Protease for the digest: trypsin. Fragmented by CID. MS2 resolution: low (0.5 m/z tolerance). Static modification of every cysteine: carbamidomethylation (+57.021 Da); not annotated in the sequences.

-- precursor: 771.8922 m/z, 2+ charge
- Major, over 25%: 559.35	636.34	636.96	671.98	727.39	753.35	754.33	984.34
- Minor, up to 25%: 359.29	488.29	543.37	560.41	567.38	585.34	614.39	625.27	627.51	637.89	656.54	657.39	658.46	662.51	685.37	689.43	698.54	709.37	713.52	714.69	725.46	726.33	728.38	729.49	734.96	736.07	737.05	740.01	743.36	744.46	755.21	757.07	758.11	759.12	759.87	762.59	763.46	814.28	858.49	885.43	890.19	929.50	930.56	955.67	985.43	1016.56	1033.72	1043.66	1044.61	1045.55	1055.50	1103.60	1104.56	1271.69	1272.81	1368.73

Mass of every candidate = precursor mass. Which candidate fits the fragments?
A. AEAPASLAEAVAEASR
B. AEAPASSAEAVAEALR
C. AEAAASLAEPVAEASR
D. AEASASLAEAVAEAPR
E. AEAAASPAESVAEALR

Candidate B: AEAPASSAEAVAEALR.

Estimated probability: 99%
Identified fragments: {"y(3)+": 359.29, "y(4)+": 488.29, "y(11)-H2O++": 543.37, "y(5)+": 559.35, "y(5)+ isotope": 560.41, "b(7)+": 614.39, "y(13)-H2O++": 627.51, "y(13)++": 636.34, "y(6)+": 658.46, "y(14)++": 671.98, "b(8)+": 685.37, "y(15)-H2O++": 727.39, "y(7)+": 729.49, "b(9)+": 814.28, "y(8)+": 858.49, "b(10)+": 885.43, "y(9)+": 929.50, "y(9)+ isotope": 930.56, "b(11)+": 984.34, "b(11)+ isotope": 985.43, "y(10)+": 1016.56, "b(12)+": 1055.50, "y(11)+": 1103.60, "y(11)+ isotope": 1104.56, "y(13)+": 1271.69, "y(13)+ isotope": 1272.81, "b(15)+": 1368.73}